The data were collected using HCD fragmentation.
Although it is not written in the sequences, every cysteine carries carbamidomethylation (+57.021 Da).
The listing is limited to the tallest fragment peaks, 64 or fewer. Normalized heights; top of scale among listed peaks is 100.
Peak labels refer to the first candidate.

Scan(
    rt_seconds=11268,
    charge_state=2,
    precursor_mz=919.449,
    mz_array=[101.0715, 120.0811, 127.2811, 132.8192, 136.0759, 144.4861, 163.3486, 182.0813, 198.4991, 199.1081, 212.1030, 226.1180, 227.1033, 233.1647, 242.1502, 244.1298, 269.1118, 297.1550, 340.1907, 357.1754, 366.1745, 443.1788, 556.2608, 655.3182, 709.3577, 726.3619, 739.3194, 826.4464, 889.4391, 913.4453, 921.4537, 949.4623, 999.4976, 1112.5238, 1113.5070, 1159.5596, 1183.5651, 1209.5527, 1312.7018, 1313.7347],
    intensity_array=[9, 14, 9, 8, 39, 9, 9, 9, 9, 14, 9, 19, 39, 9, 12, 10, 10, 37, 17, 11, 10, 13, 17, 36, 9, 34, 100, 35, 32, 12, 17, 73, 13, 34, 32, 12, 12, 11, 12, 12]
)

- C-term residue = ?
  Y, that is, tyrosine.

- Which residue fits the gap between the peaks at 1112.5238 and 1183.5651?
  The gap equals 71.0413 and corresponds to alanine (A), which has a residue mass of 71.0371.

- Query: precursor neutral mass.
  1836.883 Da, obtained as 2 × (m/z − 1.00728).

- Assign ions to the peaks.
  182.0813 y1; 269.1118 y2; 739.3194 y7; 949.4623 y9; 1112.5238 y10; 1183.5651 y11; 443.1788 b4; 556.2608 b5; 655.3182 b6; 726.3619 b7; 889.4391 b8; 199.1081 internal TP; 226.1180 internal PQ; 227.1033 internal PE; 297.1550 internal PQA; 101.0715 imm(Q); 136.0759 imm(Y)

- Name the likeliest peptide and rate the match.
  DTPELVAYPLPQASSSY
Reliability: 99%
Not ruled out: n/a